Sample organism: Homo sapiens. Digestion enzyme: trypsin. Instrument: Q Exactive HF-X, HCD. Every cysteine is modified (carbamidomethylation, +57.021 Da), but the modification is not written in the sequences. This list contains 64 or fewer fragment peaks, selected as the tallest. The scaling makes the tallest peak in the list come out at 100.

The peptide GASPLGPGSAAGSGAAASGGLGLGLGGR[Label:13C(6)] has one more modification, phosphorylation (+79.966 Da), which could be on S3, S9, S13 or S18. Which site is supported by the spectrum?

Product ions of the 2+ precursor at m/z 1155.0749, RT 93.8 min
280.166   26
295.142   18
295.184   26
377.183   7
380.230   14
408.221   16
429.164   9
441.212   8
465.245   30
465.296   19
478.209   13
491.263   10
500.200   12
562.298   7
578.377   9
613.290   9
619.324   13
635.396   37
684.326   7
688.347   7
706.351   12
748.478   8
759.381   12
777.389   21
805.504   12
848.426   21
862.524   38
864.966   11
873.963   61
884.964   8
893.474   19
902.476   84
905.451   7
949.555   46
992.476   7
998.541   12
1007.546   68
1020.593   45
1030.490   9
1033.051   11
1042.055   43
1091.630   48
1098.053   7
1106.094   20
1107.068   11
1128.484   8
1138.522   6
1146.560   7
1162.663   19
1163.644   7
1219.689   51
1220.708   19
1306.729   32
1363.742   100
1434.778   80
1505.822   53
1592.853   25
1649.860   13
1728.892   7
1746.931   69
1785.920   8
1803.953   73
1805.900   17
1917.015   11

y23++ at 902.476, y22 at 1746.931 and y23 at 1803.953 will fit S3 but will not fit S9. Fits S3, not S13: y23++ at 902.476, y17 at 1363.742 and y18 at 1434.778. Putting the modification on S3 matches y23++ at 902.476, y17 at 1363.742 and y18 at 1434.778; putting it on S18 does not. The modified site is S3, giving GAS[Phospho]PLGPGSAAGSGAAASGGLGLGLGGR[Label:13C(6)].

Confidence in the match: 0.99
Explained peaks: 295.14: b4-H3PO4, 295.18: y3, 408.22: b5-H3PO4, 441.21: int(PGSAAG), 465.25: b6-H3PO4, 465.30: y5, 562.30: b7-H3PO4, 578.38: y6, 619.32: b8-H3PO4, 635.40: y7, 706.35: b9-H3PO4, 748.48: y8, 777.39: b10-H3PO4, 805.50: y9, 848.43: b11-H3PO4, 862.52: y10, 864.97: y22-H2O++, 873.96: y22++, 893.47: y23-H2O++, 902.48: y23++, 905.45: b12-H3PO4, 949.56: y11, 992.48: b13-H3PO4, 998.54: y25-H2O++, 1007.55: y25++, 1020.59: y12, 1042.06: y26-H3PO4++, 1091.63: y13, 1106.09: precursor-H3PO4++, 1146.56: precursor-NH3++, 1162.66: y14, 1219.69: y15, 1306.73: y16, 1363.74: y17, 1434.78: y18, 1505.82: y19, 1592.85: y20, 1649.86: y21, 1728.89: y22-H2O, 1746.93: y22, 1785.92: y23-H2O, 1803.95: y23, 1917.02: y24